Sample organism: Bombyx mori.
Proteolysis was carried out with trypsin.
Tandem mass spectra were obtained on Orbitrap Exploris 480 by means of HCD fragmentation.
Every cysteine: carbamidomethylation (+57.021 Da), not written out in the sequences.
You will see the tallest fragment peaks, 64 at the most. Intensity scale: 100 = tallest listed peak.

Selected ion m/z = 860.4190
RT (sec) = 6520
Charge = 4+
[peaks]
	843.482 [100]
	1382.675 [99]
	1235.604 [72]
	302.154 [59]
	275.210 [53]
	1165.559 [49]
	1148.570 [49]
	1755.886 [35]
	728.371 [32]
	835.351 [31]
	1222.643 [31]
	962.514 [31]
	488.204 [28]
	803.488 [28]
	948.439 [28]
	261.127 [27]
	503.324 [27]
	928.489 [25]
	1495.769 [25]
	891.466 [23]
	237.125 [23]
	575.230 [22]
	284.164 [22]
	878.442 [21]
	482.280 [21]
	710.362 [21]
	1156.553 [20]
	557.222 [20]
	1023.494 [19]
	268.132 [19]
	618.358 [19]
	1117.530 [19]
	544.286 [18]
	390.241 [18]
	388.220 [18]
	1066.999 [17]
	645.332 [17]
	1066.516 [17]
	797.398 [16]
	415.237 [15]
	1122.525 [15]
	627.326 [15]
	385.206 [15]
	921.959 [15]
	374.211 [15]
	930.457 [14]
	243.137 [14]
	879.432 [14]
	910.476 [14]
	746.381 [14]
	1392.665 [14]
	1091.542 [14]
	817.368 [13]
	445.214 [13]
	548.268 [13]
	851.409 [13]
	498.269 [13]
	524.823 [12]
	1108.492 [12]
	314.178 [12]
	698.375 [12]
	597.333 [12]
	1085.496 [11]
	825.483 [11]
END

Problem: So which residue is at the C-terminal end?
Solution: Lysine, i.e. K.

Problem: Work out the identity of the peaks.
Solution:
ion	m/z
y2 +KK	275.21
y3 +D	390.24
y4 +L	503.32
y5 +D	618.36
y7 +CL	891.47
y8 +A	962.51
y9 +E	1091.54
y10 +G	1148.57
y11 +S	1235.60
y12 +F	1382.68
y13 +I	1495.77
y15 +PY	1755.89
y15++	878.44
y16++ +S	921.96
y19++ +SSD	1066.52
y21++ +PT	1165.56
b3 +VMA	302.15
b4 +L	415.24
b5 +E	544.29
b6 +T	645.33
b7 +T	746.38
y21-H2O++	1156.55
b6-H2O	627.33
b7-H2O	728.37
b9-H2O	928.49
internal LE	243.14
internal YP	261.13
internal PYI	374.21
internal MALE	445.21
internal PTSSD	488.20

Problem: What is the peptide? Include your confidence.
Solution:
  VMALETTVTYPTSSDSPYIFSGEACLDLDKK (confidence 0.99)